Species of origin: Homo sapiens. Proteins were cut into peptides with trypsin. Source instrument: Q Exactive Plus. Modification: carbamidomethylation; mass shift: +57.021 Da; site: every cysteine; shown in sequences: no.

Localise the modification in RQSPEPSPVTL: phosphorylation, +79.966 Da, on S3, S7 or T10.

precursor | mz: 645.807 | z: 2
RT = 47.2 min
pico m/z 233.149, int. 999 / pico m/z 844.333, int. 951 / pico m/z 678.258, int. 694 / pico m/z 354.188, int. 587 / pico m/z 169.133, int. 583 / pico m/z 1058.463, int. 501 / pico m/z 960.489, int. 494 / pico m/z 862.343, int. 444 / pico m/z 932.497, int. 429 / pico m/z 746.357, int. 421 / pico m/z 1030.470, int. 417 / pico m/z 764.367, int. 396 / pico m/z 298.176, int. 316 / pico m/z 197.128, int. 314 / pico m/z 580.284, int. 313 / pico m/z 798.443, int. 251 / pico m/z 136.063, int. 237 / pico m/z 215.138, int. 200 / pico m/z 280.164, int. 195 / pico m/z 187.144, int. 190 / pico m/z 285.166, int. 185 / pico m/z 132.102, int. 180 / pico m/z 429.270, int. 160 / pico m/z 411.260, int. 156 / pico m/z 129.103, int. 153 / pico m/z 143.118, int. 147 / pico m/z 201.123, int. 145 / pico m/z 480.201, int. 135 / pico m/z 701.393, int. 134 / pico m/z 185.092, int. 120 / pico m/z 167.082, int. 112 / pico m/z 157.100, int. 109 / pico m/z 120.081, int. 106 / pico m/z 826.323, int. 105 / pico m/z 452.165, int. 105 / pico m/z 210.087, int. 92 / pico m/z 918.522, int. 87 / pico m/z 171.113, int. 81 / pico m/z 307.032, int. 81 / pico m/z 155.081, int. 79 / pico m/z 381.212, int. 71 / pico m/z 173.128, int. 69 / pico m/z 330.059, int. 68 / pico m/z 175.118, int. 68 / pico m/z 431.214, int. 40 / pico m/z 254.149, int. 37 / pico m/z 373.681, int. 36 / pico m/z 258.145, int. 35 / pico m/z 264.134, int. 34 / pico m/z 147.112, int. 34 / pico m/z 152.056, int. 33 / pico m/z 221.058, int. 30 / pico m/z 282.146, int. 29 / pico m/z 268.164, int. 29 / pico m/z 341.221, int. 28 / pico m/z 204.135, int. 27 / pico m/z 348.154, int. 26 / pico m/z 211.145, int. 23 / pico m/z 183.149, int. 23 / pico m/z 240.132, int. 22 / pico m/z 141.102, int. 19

Position of the modification: S3. Written out: RQS[+79.9663]PEPSPVTL. S3 accounts for b3 at 452.165 and b5 at 678.258, which S7 cannot do. S3 accounts for y2 at 233.149, b5 at 678.258 and b9 at 1058.463, which T10 cannot do.

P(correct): 0.99
Peak identities: {"233.149": "y2", "844.333": "b7-H2O", "678.258": "b5", "354.188": "b3-H3PO4", "169.133": "int(PV-CO)", "1058.463": "b9", "960.489": "b9-H3PO4", "862.343": "b7", "1030.470": "a9", "764.367": "b7-H3PO4", "298.176": "int(PVT)", "197.128": "int(PV)", "580.284": "b5-H3PO4", "215.138": "y2-H2O", "280.164": "int(PVT-H2O)", "285.166": "b2", "132.102": "y1", "429.270": "y4", "411.260": "y4-H2O", "201.123": "int(VT)", "480.201": "b8++", "185.092": "int(PS)", "167.082": "int(PS-H2O)", "452.165": "b3", "381.212": "int(PSPV)", "173.128": "int(VT-CO)", "431.214": "b8-H3PO4++", "264.134": "int(PSP-H2O)", "282.146": "int(PSP)"}